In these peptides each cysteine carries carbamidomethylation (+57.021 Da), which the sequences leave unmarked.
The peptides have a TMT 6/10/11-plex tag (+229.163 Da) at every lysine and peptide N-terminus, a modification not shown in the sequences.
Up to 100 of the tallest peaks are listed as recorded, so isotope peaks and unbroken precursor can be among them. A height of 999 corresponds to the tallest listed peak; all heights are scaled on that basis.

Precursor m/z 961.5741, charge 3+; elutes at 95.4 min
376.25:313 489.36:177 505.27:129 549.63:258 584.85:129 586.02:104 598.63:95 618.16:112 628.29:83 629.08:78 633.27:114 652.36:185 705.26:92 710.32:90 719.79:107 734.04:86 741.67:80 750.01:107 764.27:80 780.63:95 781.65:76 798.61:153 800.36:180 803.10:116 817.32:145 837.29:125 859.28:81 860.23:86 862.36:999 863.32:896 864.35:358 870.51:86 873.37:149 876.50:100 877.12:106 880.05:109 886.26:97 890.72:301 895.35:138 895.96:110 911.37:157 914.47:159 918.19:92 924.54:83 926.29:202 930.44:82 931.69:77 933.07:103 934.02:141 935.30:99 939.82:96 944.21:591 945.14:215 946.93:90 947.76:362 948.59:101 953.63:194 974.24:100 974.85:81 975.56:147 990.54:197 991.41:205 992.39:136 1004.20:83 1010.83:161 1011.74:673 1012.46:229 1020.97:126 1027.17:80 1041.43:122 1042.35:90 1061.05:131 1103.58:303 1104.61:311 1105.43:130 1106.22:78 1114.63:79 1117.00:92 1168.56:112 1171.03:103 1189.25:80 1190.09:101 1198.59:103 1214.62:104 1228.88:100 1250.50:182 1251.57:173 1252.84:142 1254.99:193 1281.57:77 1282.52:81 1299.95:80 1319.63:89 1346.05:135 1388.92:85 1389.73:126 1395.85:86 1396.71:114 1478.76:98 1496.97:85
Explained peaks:
376.25 y1
489.36 y2
652.36 y3
862.36 y5
990.54 y6
1103.58 y7
1168.56 b9
1281.57 b10
890.72 b14++
946.93 b15++
Likeliest peptide: WNVLGLQGALLTHFLQPIYLK, secure, 99%
Molecular formula: C134[13C]8H222N30[15N]2O31; Theoretical neutral mass: 2881.6988 Da; Error: +0.6 ppm; Explained intensity: 17%; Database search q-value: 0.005; From protein: Double-stranded RNA-specific adenosine deaminase (ADAR, P55265); Precursor neutral mass: 2881.700 Da

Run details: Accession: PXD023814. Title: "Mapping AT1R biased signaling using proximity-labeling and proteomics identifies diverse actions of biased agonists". The sample was taken from Homo sapiens. The study maps proteins near the angiotensin II type 1 receptor (AT1R) after stimulation with six ligands of different bias (full agonist, partial agonist, G protein-biased and beta-arrestin-biased agonists) at 90 s, 10 min and 60 min, using APEX peroxidase proximity labeling in receptor-overexpressing cells. Biotinylated proteins were enriched and quantified by multiplexed TMT proteomics, with four independent experiments per time point. Doxycycline-induced AT1R-APEX cells, biotin-phenol/H2O2 labeling, TCA precipitation, streptavidin enrichment, LysC/trypsin on-bead digestion, SL-TMT labeling and pooling, Sep-Pak C18; Orbitrap Fusion / Fusion Lumos LC-MS/MS. The digestion used trypsin. The technique used to fragment the peptides was CID. Low-resolution MS/MS; allow 0.5 m/z on fragment masses.